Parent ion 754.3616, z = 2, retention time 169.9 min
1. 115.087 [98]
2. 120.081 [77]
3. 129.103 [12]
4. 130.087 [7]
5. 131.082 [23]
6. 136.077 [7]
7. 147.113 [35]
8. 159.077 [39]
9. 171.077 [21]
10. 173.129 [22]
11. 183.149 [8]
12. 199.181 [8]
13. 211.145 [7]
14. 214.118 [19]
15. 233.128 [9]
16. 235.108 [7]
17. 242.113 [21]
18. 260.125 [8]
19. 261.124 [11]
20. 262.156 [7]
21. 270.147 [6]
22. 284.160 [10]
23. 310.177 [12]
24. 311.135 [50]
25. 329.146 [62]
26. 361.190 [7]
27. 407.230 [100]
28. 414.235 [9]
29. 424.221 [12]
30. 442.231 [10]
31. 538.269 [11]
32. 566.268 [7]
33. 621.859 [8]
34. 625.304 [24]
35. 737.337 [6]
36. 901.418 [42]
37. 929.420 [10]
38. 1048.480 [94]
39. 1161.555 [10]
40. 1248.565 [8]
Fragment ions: y(3) = 407.230; y(8) = 1048.480; imm(F) = 120.081; b(4)-H2O = 329.146; y(7) = 901.418; b(2) = 159.077; y(1) = 147.113; y(5) = 625.304; a(2) = 131.082; b(3)-H2O = 242.113; y(1)-H2O = 129.103; y(2) = 310.177; y(4) = 538.269; internal-PY = 261.124; b(5)-H2O = 442.231; internal-PY-CO = 233.128; b(3) = 260.125; y(1)-NH3 = 130.087; imm(Y) = 136.077
ID: SATSIFFESMPYK (almost certain, 99%)
Modifications: none; Elemental formula: C70H102N14O21S; Matched intensity: 64%; Backbone bonds with an ion: 9 of 12; Neutral mass: 1506.709 Da

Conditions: The sample was prepared from Homo sapiens. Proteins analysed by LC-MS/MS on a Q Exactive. Recorded for this sample: method: Q Exactive, LC-MS/MS. Precursor fragmentation: HCD.